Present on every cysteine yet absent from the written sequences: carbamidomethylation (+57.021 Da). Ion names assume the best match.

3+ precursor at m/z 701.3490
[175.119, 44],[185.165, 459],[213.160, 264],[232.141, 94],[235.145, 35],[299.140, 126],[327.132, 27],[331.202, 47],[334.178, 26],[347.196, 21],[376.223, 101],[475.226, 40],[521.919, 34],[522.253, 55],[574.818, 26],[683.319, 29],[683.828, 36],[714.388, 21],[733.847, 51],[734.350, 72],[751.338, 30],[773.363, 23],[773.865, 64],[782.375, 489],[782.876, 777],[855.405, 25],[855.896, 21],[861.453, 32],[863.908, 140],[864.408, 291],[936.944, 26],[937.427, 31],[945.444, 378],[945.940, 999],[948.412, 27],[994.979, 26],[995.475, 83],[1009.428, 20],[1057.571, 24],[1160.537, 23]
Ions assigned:
y1	175.12
a2	185.17
b2	213.16
y2	232.14
int. YY-28	299.14
int. YY	327.13
b3	376.22
y4	475.23
y11^2	683.32
y12^2	733.85
y12^2 isotope	734.35
y6	751.34
y13-18^2	773.36
y13-17^2	773.87
y13^2	782.38
y13^2 isotope	782.88
y14^2	863.91
y15^2	945.44
y16^2	994.98
y8	1009.43
Assignment: LVYYPTVTREEFENEGR
Estimated confidence: 0.99
PTMs: none
Intensity explained: 63%
Bond coverage: 11 of 16
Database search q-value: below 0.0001
Neutral mass: 2101.025 Da

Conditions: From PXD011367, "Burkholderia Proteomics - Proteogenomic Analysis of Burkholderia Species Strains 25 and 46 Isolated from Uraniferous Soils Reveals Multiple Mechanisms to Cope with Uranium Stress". The sample was taken from Burkholderia sp. H5.7(2011). Protein digestion was performed with trypsin. Mass spectrometer: Q Exactive.